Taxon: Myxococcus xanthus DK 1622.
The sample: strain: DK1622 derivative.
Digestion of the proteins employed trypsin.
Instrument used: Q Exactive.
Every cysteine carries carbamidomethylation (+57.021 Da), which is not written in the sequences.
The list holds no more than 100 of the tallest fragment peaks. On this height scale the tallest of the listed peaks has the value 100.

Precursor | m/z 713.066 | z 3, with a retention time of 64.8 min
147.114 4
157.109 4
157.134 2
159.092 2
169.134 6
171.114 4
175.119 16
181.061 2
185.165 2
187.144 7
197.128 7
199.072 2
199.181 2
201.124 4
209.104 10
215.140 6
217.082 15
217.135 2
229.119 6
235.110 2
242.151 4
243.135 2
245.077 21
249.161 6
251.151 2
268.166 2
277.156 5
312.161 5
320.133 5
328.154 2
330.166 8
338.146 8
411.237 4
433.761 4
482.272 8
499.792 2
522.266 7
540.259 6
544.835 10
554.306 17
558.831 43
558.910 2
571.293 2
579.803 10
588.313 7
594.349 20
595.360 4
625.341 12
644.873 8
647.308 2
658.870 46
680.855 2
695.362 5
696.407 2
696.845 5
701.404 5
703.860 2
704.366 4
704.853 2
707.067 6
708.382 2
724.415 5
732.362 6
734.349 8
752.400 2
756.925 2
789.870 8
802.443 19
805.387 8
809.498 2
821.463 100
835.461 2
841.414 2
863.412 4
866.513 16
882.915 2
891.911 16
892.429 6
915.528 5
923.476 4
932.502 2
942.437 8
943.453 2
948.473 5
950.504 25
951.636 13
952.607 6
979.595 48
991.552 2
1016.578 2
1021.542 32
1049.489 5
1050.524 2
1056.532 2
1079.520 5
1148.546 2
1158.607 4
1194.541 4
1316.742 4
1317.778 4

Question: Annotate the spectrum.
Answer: y1-18 = 157.109, internal PV-28 = 169.134, internal LG = 171.114, y1 = 175.119, internal TL-28 = 187.144, internal PV = 197.128, internal DT-18 = 199.072, internal LD-28 = 201.124, internal HA = 209.104, internal TL = 215.140, internal DT = 217.082, internal LD = 229.119, internal LH = 251.151, internal PVA = 268.166, y3-17 = 312.161, internal HAE-18 = 320.133, internal LDT = 330.166, internal HAE = 338.146, y9^2+ = 411.237, b8^2+ = 433.761, b4 = 482.272, y6 = 554.306, b10^2+ = 558.831, y12-17^2+ = 571.293, y12^2+ = 579.803, b11^2+ = 594.349, y7 = 625.341, b12^2+ = 658.870, b6 = 696.407, precursor-18^3+ = 707.067, y8 = 724.415, b14^2+ = 756.925, b7 = 809.498, y9 = 821.463, b8 = 866.513, y10-18 = 932.502, y10 = 950.504, b9 = 979.595, y11 = 1021.542, y12 = 1158.607, b12 = 1316.742

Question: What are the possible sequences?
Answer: RPLDTLLGLHAEPVAPGAGPR
Est. probability: 98%
Also possible: n/a

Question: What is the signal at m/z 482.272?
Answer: mz=482.272; ion=b4; description=the first 4 residues (RPLD), charge 1+

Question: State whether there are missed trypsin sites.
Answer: The peptide contains none.